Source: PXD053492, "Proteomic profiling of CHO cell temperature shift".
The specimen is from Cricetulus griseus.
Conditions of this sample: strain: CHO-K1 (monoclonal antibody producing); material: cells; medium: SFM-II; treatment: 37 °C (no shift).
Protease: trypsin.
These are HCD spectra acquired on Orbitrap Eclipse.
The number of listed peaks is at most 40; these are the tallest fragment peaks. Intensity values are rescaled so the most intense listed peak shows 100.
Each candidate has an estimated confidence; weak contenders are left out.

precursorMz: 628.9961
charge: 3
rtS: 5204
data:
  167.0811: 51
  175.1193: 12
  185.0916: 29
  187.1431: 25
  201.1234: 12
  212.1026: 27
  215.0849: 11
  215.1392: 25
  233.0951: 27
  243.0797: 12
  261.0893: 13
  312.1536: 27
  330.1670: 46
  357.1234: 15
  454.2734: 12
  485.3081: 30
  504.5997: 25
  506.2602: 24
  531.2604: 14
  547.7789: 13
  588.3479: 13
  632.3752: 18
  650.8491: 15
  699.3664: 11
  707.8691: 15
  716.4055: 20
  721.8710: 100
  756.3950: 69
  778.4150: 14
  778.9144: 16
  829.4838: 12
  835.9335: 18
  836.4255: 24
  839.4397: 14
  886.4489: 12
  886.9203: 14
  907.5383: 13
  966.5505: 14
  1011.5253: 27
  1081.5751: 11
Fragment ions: y1 175.1193; y6 588.3479; y7 716.4055; y8 829.4838; y9 966.5505; y10 1081.5751; y13++ 721.8710; y14++ 778.4150; y15++ 835.9335; y16++ 886.4489; b2 215.1392; b3 330.1670; b3-H2O 312.1536; a2 187.1431; y14++ isotope 778.9144
Likeliest peptide: LTDLPTYDHIQAALASR
P(correct): 99%
Modifications: none | Elemental formula: C83H133N23O27 | Theoretical neutral mass: 1883.9741 Da | Explained intensity: 41% | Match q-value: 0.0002 | Peptide ends: one end was not made by the enzyme | Residues whose order the peaks leave open: P5-Y7, A12-S16